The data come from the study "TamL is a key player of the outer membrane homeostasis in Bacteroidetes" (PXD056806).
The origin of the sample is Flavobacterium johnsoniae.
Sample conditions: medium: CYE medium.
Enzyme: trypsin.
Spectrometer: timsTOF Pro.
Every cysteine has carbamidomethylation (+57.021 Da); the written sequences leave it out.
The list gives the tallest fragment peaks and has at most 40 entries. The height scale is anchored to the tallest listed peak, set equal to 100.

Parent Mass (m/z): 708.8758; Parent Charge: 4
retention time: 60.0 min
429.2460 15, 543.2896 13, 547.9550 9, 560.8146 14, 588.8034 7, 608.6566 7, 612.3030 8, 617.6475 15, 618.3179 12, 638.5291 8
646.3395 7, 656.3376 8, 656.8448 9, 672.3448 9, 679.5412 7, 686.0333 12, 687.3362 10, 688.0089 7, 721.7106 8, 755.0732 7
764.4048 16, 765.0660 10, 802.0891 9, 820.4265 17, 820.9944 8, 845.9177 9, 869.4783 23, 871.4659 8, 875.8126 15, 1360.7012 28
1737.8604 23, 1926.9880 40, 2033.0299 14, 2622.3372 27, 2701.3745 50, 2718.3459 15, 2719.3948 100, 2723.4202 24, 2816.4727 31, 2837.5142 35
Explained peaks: y4 429.2460; y5 543.2896; b11-NH3^2 588.8034; b16^3 617.6475; y23^4 656.3376; b21^3 802.0891; y14^2 820.4265; y8 869.4783; y16 1926.9880; y23 2622.3372; y24-H2O 2701.3745; y24 2719.3948
Peptide matches:
#1 IPNGPIADKWTNYKDHINLVNPANK (0.90)
Molecular formula: C128H198N36O37; Precursor mass error: +0.8 ppm; Cleavages seen: 8 of 24; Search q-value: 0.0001; Neutral mass: 2831.474 Da